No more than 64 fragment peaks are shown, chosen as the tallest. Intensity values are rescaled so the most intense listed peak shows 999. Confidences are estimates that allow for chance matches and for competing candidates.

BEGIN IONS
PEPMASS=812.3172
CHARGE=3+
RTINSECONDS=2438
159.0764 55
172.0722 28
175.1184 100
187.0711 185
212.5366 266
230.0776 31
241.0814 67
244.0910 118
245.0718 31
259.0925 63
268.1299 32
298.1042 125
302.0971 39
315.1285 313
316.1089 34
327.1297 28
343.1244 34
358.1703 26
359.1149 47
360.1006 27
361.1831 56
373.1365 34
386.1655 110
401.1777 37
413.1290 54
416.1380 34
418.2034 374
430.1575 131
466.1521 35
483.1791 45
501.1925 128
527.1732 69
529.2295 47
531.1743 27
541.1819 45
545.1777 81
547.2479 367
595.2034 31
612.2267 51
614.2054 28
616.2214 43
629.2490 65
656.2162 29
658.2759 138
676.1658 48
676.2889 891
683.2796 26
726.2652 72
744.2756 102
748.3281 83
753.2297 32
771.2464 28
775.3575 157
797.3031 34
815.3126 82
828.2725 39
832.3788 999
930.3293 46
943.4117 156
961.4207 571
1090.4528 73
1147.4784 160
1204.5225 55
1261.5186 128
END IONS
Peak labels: 175.1184 y1 | 361.1831 y3 | 418.2034 y4 | 547.2479 y5 | 676.2889 y6 | 775.3575 y7 | 832.3788 y8 | 961.4207 y9 | 1090.4528 y10 | 1147.4784 y11 | 1261.5186 y13 | 187.0711 b2 | 315.1285 b3 | 386.1655 b4 | 501.1925 b5 | 629.2490 b6 | 744.2756 b7 | 815.3126 b8 | 930.3293 b9 | 401.1777 y4-NH3 | 529.2295 y5-H2O | 658.2759 y6-H2O | 943.4117 y9-H2O | 298.1042 b3-NH3 | 483.1791 b5-H2O | 612.2267 b6-NH3 | 726.2652 b7-H2O | 797.3031 b8-H2O | 159.0764 a2 | 358.1703 a4 | 172.0722 GGG internal | 230.0776 DGG internal | 241.0814 EE-H2O internal | 244.0910 DQ internal | 259.0925 EE internal | 302.0971 DAD internal | 360.1006 DED internal | 373.1365 GGEE internal | 430.1575 DQAD internal
Best hit: ADQADQDADEDGGGEEGVEEGGER (confidence 99%)
Calculated mass: 2433.9276 Da | Intensity explained: 83% | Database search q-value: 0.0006 | Measured neutral mass: 2433.930 Da

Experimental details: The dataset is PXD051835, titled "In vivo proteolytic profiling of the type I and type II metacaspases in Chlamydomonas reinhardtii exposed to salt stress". Species of origin: Chlamydomonas reinhardtii. The digestion used trypsin. For these measurements the instrument was Q Exactive HF.